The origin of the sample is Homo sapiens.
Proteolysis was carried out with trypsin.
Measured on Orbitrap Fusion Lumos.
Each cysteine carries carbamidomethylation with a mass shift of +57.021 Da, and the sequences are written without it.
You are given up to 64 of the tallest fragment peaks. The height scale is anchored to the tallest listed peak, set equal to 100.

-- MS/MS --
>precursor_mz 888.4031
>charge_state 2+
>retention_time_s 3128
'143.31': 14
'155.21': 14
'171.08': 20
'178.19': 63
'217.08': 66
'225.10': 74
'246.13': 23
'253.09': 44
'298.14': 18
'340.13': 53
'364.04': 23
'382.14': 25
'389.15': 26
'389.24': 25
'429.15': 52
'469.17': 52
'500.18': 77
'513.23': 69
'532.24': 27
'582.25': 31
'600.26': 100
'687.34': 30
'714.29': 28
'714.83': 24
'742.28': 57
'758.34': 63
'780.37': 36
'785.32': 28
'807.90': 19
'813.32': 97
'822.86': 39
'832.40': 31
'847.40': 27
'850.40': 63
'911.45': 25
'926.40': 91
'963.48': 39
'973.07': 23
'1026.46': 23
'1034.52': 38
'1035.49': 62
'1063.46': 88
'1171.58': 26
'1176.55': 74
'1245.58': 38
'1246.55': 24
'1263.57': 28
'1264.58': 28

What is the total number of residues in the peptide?
15 residues in total.

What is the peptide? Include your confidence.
{"TDLCDHALHISHDEL": "99%"}

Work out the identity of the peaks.
| m/z | ion |
|---|---|
| 513.23 | y4 |
| 600.26 | y5 |
| 850.40 | y7 |
| 963.48 | y8 |
| 1034.52 | y9 |
| 1171.58 | y10 |
| 780.37 | y13 2+ |
| 217.08 | b2 |
| 742.28 | b6 |
| 813.32 | b7 |
| 926.40 | b8 |
| 1063.46 | b9 |
| 532.24 | b9 2+ |
| 1176.55 | b10 |
| 1263.57 | b11 |
| 758.34 | b13 2+ |
| 822.86 | b14 2+ |
| 582.25 | y5-H2O |
| 832.40 | y7-H2O |
| 714.83 | y12-H2O 2+ |
| 1245.58 | b11-H2O |
| 714.29 | a6 |
| 225.10 | internal SH |
| 253.09 | internal DH |
| 340.13 | internal SHD |
| 389.15 | internal DLC |
| 469.17 | internal SHDE |
| 1264.58 | b11 M+1 |

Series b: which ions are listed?
b2, b6, b7, b8, b9, b10, b11, b13 and b14.

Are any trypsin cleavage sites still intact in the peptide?
None were missed.

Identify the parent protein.
Protein canopy homolog 2 (CNPY2, Q9Y2B0), residues 168 to 182.